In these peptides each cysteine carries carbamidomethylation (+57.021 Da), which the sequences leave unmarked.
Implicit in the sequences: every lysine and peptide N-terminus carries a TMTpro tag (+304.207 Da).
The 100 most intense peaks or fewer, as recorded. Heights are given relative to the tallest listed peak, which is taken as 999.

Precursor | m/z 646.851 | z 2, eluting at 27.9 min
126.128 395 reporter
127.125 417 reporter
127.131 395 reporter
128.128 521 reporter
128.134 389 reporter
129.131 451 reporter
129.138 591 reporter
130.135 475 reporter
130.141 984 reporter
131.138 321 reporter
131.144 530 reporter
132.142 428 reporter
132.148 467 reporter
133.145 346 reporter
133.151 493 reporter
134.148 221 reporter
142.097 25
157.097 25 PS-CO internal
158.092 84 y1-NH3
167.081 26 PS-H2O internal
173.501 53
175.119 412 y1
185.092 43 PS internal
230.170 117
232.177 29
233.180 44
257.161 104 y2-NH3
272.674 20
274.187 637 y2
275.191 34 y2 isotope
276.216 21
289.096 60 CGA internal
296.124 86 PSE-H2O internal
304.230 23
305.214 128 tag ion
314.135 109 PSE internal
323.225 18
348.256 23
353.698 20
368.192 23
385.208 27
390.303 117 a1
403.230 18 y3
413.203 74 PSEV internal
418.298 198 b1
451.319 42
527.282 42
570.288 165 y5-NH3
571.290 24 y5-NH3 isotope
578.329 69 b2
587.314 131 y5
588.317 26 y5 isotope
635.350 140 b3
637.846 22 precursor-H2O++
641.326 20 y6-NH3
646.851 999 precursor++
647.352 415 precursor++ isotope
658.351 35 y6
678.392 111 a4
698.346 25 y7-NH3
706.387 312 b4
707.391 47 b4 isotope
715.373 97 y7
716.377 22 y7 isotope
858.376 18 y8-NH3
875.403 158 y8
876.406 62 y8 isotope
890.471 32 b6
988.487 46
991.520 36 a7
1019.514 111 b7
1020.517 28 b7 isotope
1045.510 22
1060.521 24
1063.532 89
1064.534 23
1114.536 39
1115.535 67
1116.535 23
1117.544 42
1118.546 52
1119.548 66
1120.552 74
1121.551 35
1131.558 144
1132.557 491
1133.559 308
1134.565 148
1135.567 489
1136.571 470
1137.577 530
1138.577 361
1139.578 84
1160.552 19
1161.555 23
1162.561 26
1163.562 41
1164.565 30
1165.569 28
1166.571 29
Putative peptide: LCGAPSEVR
Confidence in the match: high, 99%
Theoretical neutral mass: 1291.6879 Da; Intensity explained: 74%; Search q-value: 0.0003; Species: Rattus norvegicus

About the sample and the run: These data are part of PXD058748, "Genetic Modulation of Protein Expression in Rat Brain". The sample originates from Rattus norvegicus. The sample: material: whole brain. Peptides were produced with trypsin as the protease. For these measurements the instrument was Orbitrap Fusion and fragmentation was done by HCD.